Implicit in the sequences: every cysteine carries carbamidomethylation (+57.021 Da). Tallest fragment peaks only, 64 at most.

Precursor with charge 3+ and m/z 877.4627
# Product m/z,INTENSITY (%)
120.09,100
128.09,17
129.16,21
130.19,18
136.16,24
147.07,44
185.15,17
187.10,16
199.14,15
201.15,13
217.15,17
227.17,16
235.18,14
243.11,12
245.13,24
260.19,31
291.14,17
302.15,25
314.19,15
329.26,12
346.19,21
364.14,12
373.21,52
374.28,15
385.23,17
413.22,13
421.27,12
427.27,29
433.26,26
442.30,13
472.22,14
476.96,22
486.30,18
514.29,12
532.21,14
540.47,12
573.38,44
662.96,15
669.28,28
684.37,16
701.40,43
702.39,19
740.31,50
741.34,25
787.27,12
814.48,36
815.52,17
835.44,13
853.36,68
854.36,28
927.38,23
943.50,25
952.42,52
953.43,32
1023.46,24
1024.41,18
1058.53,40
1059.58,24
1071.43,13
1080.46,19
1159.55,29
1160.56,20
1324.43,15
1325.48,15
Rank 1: (+42.01)-LYNVHAIVAGEDFTDEIQSLLIK
Estimated probability: 65%
Could also be: -
Neutral mass: 2629.366 Da
Fragment annotation:
147.07  y1
260.19  y2
373.21  y3
187.10  y3^2
486.30  y4
573.38  y5
701.40  y6
814.48  y7
943.50  y8
472.22  y8^2
1058.53  y9
1159.55  y10
433.26  b3
532.21  b4
669.28  b5
740.31  b6
853.36  b7
427.27  b7^2
952.42  b8
476.96  b8^2
1023.46  b9
1080.46  b10
662.96  b12^2
243.11  y2-17
684.37  y6-17
514.29  b4-18
128.09  a1
291.14  a2
835.44  b15-18^2 or b7-18
120.09  immonium F
136.16  immonium Y
374.28  y3 isotope
702.39  y6 isotope
741.34  b6 isotope
815.52  y7 isotope
854.36  b7 isotope
953.43  b8 isotope
1024.41  b9 isotope
1059.58  y9 isotope
1160.56  y10 isotope

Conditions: This sample is of Salmonella phage SPN3US origin. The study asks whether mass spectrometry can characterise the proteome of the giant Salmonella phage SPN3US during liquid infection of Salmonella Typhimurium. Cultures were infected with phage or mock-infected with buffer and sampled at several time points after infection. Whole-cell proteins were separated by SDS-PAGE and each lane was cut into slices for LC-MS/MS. Sample details: material: cells; medium: M9CA medium with glucose. Proteins were proteolysed with trypsin. Run on Orbitrap Fusion Lumos. Fragment tolerance: 0.5 m/z.